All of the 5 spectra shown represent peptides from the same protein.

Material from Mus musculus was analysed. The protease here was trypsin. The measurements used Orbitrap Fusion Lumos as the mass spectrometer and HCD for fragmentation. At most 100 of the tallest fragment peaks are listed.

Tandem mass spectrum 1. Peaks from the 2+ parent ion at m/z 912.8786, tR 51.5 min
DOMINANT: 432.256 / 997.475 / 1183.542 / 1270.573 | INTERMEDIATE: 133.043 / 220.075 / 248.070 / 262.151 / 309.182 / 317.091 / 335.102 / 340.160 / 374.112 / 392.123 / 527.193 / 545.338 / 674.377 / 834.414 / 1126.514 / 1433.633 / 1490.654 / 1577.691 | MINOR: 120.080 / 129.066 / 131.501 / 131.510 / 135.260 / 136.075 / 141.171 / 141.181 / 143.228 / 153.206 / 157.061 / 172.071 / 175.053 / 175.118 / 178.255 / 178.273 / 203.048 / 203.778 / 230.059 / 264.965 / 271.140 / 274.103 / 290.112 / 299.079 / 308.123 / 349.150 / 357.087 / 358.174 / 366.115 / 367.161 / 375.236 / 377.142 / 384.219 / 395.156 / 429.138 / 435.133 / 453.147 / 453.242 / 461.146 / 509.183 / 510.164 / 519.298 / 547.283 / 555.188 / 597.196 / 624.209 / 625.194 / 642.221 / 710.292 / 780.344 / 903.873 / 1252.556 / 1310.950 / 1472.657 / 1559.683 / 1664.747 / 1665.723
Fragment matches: 1270.573: y11 | 1183.542: y10 | 997.475: y8 | 432.256: y4 | 1490.654: y13 | 1577.691: y14 | 1433.633: y12 | 834.414: y7 | 248.070: b2 | 220.075: a2 | 545.338: y5 | 1126.514: y9 | 527.193: a5 | 317.091: b3-18 | 133.043: a1 | 374.112: b4-18 | 262.151: y2 | 335.102: b3 | 674.377: y6 | 392.123: b4 | 136.075: imm Y | 903.873: precursor-18(2+) | 175.118: y1 | 1252.556: y11-18 | 230.059: b2-18 | 375.236: y3 | 395.156: internal SSGY | 642.221: b6 | 453.147: internal EYC(+57.02) | 308.123: internal SGY | 1559.683: y14-18 | 555.188: b5 | 780.344: y14-18(2+) | 624.209: b6-18 | 510.164: internal GEYC(+57.02) | 290.112: internal SGY-18 | 1472.657: y13-18 | 274.103: internal SGE | 435.133: internal EYC(+57.02)-18
Best candidate: C(+57.02)SSGYSGEYC(+57.02)EIGLSR (near certain, 99%)

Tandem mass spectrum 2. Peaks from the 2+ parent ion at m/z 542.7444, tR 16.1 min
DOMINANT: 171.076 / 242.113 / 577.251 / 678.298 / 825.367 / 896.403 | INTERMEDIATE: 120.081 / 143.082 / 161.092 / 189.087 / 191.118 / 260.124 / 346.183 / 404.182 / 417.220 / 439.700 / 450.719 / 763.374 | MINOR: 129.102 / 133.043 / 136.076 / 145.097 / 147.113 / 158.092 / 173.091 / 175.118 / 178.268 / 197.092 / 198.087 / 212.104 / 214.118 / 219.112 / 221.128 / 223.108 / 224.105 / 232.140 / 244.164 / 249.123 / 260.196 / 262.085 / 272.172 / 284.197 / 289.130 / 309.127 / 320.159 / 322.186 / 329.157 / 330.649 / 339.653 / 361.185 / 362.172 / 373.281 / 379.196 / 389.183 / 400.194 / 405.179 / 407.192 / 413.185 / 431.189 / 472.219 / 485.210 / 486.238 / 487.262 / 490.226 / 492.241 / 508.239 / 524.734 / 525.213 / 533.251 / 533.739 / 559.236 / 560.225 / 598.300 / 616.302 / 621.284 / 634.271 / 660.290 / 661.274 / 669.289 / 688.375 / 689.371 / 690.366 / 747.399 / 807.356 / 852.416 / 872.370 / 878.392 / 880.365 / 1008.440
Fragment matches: 678.298: y6 | 825.367: y7 | 896.403: y8 | 242.113: b3-18 | 577.251: y5 | 171.076: b2-18 | 189.087: b2 | 161.092: a2 | 417.220: y4 | 260.124: b3 | 439.700: y8-18(2+) | 191.118: internal AF-28 | 404.182: y7-18(2+) | 120.081: imm F | 346.183: y3 | 339.653: y6(2+) | 533.739: precursor-18(2+) | 219.112: internal AF | 413.185: y7(2+) | 807.356: y7-18 | 249.123: internal FT | 175.118: y1 | 878.392: y8-18 | 379.196: a4 | 320.159: internal TAF | 232.140: y2 | 490.226: b5-18 | 560.225: y5-17 | 221.128: internal FT-28 | 661.274: y6-17 | 407.192: b4 | 330.649: y6-18(2+) | 660.290: y6-18 | 329.157: y3-17 | 289.130: y5(2+) | 262.085: internal TC(+57.02) | 389.183: b4-18 | 173.091: internal TA | 133.043: imm C(cam) | 145.097: internal TA-28 | 508.239: b5 | 158.092: y1-17 | 400.194: y4-17
Best candidate: STAFTC(+57.02)ANGR (near certain, 99%)

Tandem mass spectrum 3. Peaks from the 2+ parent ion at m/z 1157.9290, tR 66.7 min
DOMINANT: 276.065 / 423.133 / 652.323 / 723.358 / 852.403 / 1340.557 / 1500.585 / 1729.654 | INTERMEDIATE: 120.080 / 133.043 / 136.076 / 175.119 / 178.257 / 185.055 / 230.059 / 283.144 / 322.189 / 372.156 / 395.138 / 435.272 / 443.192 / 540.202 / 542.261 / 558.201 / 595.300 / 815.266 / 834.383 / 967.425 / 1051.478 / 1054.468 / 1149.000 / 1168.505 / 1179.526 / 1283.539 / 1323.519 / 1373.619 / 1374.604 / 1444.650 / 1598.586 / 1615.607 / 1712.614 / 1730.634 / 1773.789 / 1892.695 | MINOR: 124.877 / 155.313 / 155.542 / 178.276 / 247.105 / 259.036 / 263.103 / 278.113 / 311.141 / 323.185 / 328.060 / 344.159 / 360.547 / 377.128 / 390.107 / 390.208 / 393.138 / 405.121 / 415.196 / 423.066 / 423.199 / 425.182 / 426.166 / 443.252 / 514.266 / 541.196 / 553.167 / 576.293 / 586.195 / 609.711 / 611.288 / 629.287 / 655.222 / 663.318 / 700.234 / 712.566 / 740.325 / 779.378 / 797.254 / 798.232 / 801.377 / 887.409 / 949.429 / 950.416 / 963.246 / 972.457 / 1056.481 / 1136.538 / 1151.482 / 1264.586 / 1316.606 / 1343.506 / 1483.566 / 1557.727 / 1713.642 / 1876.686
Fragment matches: 423.133: b3 | 276.065: b2 | 1340.557: y12 | 652.323: y5 | 1500.585: y13 | 723.358: y6 | 852.403: y7 | 1729.654: y15 | 1168.505: y10 | 1615.607: y14 | 1054.468: y9 | 175.119: y1 | 967.425: y8 | 322.189: y2 | 395.138: a3 | 136.076: imm Y | 435.272: y3 | 1283.539: y11 | 1892.695: y16 | 283.144: internal FY-28 | 133.043: a1 | 120.080: imm F | 558.201: a4 | 595.300: y4 | 815.266: b6 | 1598.586: y14-17 | 1323.519: y12-17 | 1712.614: y15-17 | 834.383: y7-18 | 950.416: y8-17 | 798.232: b6-17 | 1483.566: y13-17 | 1151.482: y10-17 | 393.138: internal YND | 700.234: b5 | 278.113: internal YN | 586.195: b4 | 405.121: b3-18 | 263.103: internal DF | 425.182: internal FYN | 311.141: internal FY | 390.107: internal NDC(+57.02) | 426.166: internal DFY | 949.429: y8-18 | 797.254: b6-18 | 553.167: internal YNDC(+57.02)
Best candidate: C(+57.02)DFYNDC(+57.02)GDNSDEAGC(+57.02)LFR (near certain, 99%)

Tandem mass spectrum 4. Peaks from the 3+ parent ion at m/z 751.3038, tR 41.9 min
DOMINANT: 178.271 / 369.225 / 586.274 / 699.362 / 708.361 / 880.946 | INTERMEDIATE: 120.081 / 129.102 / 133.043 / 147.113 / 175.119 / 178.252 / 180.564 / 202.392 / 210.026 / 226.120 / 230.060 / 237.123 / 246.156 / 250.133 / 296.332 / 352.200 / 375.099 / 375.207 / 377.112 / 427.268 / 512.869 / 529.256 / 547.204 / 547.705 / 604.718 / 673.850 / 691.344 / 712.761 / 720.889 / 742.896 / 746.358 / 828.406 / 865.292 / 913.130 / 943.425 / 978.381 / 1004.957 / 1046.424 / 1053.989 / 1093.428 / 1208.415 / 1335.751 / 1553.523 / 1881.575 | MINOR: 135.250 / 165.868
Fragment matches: 586.274: y5 | 369.225: y3 | 699.362: y6 | 712.761: b12(2+) | 943.425: y8 | 828.406: y7 | 1208.415: b10 | 604.718: b10(2+) | 865.292: b7 | 978.381: b8 | 529.256: y4 | 352.200: y3-17 | 547.705: b9(2+) isotope | 1553.523: b13 | 1046.424: y18(2+) | 133.043: a1 | 547.204: b9(2+) | 175.119: y1
Best candidate: C(+57.02)DGTRDC(+57.02)LDDTDEIGC(+57.02)PPR (near certain, 99%)

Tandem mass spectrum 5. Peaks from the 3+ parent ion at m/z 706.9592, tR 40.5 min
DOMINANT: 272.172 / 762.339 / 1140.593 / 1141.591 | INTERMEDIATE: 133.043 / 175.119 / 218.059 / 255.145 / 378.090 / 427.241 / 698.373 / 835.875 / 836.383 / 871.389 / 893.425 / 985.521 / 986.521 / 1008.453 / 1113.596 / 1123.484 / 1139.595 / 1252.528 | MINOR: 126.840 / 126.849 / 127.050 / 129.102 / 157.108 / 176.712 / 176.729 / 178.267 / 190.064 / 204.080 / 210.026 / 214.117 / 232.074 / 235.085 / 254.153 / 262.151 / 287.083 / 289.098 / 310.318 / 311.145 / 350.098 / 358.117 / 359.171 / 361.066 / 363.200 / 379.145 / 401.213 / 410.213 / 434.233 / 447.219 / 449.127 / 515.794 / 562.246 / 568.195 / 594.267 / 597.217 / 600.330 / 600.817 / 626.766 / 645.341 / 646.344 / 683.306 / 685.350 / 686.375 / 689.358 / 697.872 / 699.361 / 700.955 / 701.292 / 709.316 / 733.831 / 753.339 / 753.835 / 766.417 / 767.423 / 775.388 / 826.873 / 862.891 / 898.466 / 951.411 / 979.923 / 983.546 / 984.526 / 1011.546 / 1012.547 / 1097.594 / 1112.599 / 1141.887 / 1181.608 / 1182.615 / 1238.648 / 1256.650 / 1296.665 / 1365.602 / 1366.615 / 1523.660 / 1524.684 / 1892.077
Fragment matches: 762.339: y14(2+) | 836.383: y15(2+) isotope | 835.875: y15(2+) | 378.090: b3 | 871.389: y16(2+) | 133.043: a1 | 1252.528: y11 | 893.425: y8 | 218.059: b2 | 175.119: y1 | 1123.484: y10 | 1008.453: y9 | 951.411: y17(2+) | 733.831: y13(2+) | 683.306: y12(2+) | 701.292: precursor-17(3+) | 753.835: y14-17(2+) | 449.127: b4 | 594.267: y5 | 447.219: y8(2+) | 626.766: y11(2+) | 826.873: y15-18(2+) | 434.233: y4 | 979.923: y18(2+) | 190.064: a2 | 562.246: y10(2+) | 753.339: y14-18(2+) | 862.891: y16-17(2+) | 700.955: precursor-18(3+) | 1366.615: y12 isotope | 289.098: internal GC(+57.02)A | 350.098: a3 | 363.200: y3 | 1365.602: y12 | 262.151: y2 | 379.145: internal C(+57.02)AF | 1523.660: y14 | 157.108: y1-18
Best candidate: C(+57.02)GC(+57.02)AFGTLEDDGKNC(+57.02)ATSR (near certain, 99%)

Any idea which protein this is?
Low-density lipoprotein receptor-related protein 2 (Lrp2, A2ARV4).